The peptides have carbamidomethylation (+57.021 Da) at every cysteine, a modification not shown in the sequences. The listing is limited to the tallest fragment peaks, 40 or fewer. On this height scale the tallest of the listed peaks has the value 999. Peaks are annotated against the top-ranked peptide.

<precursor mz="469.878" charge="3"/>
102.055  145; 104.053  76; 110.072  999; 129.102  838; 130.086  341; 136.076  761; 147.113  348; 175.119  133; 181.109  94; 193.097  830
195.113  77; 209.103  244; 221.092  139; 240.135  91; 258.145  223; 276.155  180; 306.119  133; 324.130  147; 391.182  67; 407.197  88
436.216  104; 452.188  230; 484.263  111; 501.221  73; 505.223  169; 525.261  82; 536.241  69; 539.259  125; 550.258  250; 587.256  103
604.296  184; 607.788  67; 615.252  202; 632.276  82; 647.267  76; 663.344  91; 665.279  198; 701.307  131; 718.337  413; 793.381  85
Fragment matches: 147.113 y1; 276.155 y2; 407.197 y3; 536.241 y4; 665.279 y5; 793.381 y6; 209.103 b2; 324.130 b3; 452.188 b4; 615.252 b5; 501.221 b8++; 129.102 y1-H2O; 130.086 y1-NH3; 258.145 y2-H2O; 647.267 y5-H2O; 306.119 b3-H2O; 181.109 a2; 587.256 a5; 102.055 immonium E; 104.053 immonium M; 110.072 immonium H; 136.076 immonium Y
Best candidate: HADQYKEQ(deam)MEK, 99%
Elemental formula: C59H90N16O22S
Calculated monoisotopic mass: 1406.6136 Da
Matched intensity: 64%
Backbone bonds with an ion: 9 of 10
Source protein: Myosin-10 (Myh10, Q61879)
Organism: Mus musculus
Measured neutral mass: 1406.612 Da

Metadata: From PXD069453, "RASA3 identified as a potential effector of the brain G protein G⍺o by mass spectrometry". Derived from Mus musculus. Digestion enzyme: trypsin. How were the spectra acquired? On Q Exactive Plus, using HCD.